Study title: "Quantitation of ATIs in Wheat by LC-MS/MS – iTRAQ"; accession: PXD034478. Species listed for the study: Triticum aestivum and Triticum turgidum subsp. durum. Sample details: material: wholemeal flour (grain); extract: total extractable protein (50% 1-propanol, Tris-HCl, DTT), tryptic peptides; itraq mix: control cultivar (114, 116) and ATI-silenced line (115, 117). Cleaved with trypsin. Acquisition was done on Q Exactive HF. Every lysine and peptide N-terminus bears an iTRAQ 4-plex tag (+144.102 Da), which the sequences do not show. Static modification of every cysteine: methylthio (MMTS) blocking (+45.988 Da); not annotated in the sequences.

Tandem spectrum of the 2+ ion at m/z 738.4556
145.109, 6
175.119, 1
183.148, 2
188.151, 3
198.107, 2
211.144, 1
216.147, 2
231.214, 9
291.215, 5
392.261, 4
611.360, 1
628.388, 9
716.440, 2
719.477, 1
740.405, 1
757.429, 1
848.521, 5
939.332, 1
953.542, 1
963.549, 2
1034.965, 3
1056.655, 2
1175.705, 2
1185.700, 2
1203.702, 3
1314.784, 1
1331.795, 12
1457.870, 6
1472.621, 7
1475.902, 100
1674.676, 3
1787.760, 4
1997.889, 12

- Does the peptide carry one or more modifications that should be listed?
  No reportable modification.

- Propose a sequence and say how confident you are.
  RVLDELTLTK
Posterior probability: 99%

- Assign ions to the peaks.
  145.109 -> intact tag, 291.215 -> y1, 392.261 -> y2, 611.360 -> b4-NH3, 628.388 -> b4, 719.477 -> y5, 740.405 -> b5-NH3, 757.429 -> b5, 848.521 -> y6, 953.542 -> b7-H2O, 963.549 -> y7, 1175.705 -> y9, 1185.700 -> b9, 1475.902 -> precursor

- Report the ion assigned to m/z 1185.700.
  Ion b9 is the peak at m/z 1185.700: the first 9 residues (RVLDELTLT), charge 1+.